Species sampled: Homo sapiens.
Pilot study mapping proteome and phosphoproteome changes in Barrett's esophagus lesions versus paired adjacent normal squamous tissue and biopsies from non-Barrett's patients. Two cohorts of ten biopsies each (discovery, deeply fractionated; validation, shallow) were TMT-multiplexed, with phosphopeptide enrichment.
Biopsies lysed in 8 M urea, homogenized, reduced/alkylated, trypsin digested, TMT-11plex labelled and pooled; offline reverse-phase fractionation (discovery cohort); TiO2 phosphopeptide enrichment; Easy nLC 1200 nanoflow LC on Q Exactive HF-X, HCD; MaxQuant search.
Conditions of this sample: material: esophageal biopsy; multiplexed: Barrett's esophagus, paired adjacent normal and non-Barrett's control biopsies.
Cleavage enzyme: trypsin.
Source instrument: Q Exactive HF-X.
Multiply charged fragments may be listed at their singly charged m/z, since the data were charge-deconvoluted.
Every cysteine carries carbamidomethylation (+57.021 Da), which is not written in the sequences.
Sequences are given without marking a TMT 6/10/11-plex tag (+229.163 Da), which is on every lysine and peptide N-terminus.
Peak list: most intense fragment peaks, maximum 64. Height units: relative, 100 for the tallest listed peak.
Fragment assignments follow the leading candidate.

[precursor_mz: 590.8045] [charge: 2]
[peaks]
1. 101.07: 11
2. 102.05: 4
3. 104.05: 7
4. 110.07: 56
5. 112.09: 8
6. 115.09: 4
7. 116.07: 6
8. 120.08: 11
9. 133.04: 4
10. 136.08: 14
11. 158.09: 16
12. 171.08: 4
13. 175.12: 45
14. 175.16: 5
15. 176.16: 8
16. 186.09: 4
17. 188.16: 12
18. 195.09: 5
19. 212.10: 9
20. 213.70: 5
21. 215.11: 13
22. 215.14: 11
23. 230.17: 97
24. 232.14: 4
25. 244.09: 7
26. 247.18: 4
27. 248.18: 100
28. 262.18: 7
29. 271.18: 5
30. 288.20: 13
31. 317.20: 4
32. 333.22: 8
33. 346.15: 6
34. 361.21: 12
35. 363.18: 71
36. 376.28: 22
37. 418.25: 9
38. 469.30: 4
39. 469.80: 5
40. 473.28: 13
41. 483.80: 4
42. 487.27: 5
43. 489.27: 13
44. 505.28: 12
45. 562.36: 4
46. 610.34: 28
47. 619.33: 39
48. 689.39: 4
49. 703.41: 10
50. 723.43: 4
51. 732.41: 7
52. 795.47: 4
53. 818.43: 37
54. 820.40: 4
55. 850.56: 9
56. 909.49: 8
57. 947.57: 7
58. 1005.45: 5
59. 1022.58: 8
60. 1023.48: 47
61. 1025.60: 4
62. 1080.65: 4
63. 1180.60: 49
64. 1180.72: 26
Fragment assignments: 230.17 = intact tag; 363.18 = y3; 1180.60 = precursor; 175.12 = y1; 818.43 = b5; 158.09 = y1-17; 489.27 = b2; 215.11 = y2-17; 361.21 = b1; 101.07 = imm. Q; 703.41 = b4; 333.22 = a1; 112.09 = imm. R-17; 104.05 = imm. M; 346.15 = y3-17; 232.14 = y2; 820.40 = y7
Candidate sequences:
1. MQTLDMGR, probability 99%
Formula: C45[13C]4H86N13[15N]O15S2 | Share of listed intensity explained: 41% | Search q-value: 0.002 | From protein: Short-chain specific acyl-CoA dehydrogenase, mitochondrial (ACADS, P16219) | Position in protein: 265-272 | Observed mass: 1179.594 Da | Peptide ends: one end was not made by the enzyme | Order taken from the database: T3-L4